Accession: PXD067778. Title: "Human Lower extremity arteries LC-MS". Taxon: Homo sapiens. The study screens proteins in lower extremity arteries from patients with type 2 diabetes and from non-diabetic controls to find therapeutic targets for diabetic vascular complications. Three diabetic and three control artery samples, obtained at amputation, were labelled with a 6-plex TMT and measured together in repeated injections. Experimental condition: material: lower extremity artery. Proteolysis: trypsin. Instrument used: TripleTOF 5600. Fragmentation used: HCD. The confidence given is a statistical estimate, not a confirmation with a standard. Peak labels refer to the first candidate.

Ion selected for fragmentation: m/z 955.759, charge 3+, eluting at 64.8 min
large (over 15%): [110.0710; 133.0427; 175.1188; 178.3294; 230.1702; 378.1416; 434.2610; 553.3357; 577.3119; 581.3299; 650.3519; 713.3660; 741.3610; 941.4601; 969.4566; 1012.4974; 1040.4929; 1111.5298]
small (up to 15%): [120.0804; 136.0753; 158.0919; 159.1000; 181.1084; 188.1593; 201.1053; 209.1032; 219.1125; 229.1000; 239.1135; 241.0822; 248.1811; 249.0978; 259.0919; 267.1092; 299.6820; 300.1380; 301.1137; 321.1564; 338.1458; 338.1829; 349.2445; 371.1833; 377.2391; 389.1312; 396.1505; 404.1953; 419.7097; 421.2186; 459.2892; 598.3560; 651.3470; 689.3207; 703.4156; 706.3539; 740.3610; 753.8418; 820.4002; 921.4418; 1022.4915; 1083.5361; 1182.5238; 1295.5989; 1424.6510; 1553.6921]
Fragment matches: 175.1188 = y1 +R, 338.1829 = y2 +Y, 321.1564 = y5 2+ +GVM(ox), 377.2391 = b1 +(tmt)-F, 434.2610 = b2 +G, 581.3299 = b3 +F, 741.3610 = b4 +C(cam), 969.4566 = b6 +PM, 1040.4929 = b7 +A, 1111.5298 = b8 +A, 689.3207 = b10 2+ +HE, 753.8418 = b11 2+ +E, 158.0919 = y1-NH3, 421.2186 = y3-CH4SO, 577.3119 = y5-CH4SO, 706.3539 = y6-CH4SO, 921.4418 = y8-CH4SO, 1022.4915 = y9-CH4SO, 1424.6510 = y12-CH4SO, 1553.6921 = y13-CH4SO, 820.4002 = b5-H2O, 1182.5238 = b19-NH3 2+, 349.2445 = a1, 553.3357 = a3, 713.3660 = a4, 941.4601 = a6, 1012.4974 = a7, 1083.5361 = a8, 181.1084 = internal-AH-CO, 201.1053 = internal-PM-CO, 209.1032 = internal-AH, 229.1000 = internal-PM, 239.1135 = internal-HE-CO, 241.0822 = internal-EE-H2O, 249.0978 = internal-HE-H2O, 259.0919 = internal-EE, 267.1092 = internal-HE, 300.1380 = internal-PMA, 301.1137 = internal-NEG, 338.1458 = internal-AHE, 378.1416 = internal-HEE-H2O, 389.1312 = internal-C(cam)PM, 396.1505 = internal-HEE, 110.0710 = immonium H, 120.0804 = immonium F, 133.0427 = immonium C(cam), 136.0753 = immonium Y, 230.1702 = tag ion
Candidates:
1. (tmt)-FGFC(cam)PMAAHEEIC(cam)TTNEGVM(ox)YR - 99%
Mods: a TMT 6/10/11-plex tag on the N-terminus, carbamidomethylation on C4, carbamidomethylation on C13 and oxidation on M20
Elemental formula: C120[13C]4H186N31[15N]O38S4
Theoretical neutral mass: 2864.2593 Da
Share of listed intensity explained: 85%
Protein: Fibronectin (FN1, P02751)
Location: 458-479
Species: Homo sapiens